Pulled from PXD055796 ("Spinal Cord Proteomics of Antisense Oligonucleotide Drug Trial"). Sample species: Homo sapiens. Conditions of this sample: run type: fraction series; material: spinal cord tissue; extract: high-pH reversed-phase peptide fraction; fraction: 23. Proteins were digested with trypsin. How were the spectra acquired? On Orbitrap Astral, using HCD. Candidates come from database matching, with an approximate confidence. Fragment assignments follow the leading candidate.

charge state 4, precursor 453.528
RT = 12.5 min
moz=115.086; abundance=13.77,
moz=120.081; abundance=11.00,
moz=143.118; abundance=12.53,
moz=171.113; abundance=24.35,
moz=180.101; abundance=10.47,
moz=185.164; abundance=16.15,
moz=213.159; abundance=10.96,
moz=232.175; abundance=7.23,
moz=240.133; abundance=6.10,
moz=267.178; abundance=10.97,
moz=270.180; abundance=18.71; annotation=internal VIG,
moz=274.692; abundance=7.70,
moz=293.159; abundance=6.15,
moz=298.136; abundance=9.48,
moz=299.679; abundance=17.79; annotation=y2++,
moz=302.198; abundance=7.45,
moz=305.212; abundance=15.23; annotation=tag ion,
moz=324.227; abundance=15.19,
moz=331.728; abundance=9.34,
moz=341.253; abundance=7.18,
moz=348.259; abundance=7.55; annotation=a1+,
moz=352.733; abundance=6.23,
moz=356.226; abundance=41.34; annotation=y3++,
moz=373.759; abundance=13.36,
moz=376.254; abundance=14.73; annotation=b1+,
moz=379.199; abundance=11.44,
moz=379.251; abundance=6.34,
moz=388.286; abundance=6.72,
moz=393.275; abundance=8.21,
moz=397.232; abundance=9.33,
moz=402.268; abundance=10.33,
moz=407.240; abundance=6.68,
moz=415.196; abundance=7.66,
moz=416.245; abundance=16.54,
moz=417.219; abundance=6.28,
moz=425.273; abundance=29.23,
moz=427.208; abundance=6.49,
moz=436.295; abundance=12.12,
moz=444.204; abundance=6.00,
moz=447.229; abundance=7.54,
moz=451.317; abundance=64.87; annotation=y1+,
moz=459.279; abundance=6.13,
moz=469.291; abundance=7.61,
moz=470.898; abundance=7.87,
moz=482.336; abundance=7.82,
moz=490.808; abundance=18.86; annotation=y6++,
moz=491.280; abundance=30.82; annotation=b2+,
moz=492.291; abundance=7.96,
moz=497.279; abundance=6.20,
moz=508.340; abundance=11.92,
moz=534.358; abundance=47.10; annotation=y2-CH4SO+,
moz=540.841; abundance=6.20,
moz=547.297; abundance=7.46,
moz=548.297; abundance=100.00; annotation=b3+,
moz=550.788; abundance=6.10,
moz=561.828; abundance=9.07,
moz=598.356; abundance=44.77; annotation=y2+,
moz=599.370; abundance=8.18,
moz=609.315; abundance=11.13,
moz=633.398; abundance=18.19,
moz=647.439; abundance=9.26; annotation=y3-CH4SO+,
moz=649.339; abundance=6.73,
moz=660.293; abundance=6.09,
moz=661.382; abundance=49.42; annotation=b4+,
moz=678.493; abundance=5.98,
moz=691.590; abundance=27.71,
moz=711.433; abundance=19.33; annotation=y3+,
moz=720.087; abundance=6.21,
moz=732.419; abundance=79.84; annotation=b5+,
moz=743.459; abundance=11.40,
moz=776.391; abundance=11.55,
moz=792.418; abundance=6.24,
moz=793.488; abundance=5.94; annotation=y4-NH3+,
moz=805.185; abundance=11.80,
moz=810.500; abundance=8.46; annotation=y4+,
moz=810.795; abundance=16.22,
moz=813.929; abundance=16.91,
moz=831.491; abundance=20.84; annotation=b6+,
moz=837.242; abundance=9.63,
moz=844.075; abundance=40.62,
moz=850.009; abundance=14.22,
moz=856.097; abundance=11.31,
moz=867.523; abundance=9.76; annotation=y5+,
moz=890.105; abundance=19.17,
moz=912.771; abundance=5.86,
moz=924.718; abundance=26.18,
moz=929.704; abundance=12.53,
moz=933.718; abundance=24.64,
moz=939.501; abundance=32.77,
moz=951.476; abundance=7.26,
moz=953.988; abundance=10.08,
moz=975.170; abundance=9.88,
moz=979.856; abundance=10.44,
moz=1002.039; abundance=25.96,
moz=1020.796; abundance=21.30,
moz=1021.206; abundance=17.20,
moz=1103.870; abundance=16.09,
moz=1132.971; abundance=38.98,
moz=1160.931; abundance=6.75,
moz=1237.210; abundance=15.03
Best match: [+304.2071]-ADGLAVIGVLM[+15.9949]K[+304.2071]
Chance of being right: 0.99
Formula: C69[13C]14H145N15[15N]4O22S
Intensity explained: 39%
Cleavages seen: 11 of 11
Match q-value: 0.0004
From protein: Carbonic anhydrase 1 (CA1, P00915)
Location: 139-150
Species: Homo sapiens